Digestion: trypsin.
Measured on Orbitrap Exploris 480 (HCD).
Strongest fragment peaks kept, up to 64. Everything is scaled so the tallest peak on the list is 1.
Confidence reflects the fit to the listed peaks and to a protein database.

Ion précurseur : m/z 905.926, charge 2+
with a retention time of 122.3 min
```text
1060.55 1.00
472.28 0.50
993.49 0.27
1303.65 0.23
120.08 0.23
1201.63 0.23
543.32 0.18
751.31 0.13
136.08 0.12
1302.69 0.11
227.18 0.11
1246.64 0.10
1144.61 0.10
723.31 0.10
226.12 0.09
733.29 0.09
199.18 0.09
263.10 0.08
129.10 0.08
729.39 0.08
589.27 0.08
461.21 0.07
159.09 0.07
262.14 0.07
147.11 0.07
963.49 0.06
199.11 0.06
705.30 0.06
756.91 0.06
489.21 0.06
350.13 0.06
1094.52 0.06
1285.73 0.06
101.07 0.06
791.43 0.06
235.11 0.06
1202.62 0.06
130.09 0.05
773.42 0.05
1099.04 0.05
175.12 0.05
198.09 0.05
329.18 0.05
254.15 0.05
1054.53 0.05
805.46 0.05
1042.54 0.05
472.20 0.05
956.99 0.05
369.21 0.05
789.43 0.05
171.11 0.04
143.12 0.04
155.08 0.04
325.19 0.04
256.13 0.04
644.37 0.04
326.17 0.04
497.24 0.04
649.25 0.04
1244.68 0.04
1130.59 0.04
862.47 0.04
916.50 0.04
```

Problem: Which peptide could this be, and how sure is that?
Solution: FDSGTGWPSFWAPLDK (confidence 99%)

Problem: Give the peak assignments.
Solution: 1060.55 [y9] | 472.28 [y4] | 1303.65 [y11] | 120.08 [F immonium] | 543.32 [y5] | 751.31 [b7] | 1246.64 [y10] | 723.31 [a7] | 733.29 [b7-H2O] | 263.10 [b2] | 129.10 [y1-H2O] | 729.39 [y6] | 589.27 [internal PSFWA] | 159.09 [W immonium] | 262.14 [y2] | 147.11 [y1] | 963.49 [y8] | 350.13 [b3] | 235.11 [a2] | 130.09 [y1-NH3] | 1042.54 [y9-H2O] | 326.17 [internal PLD]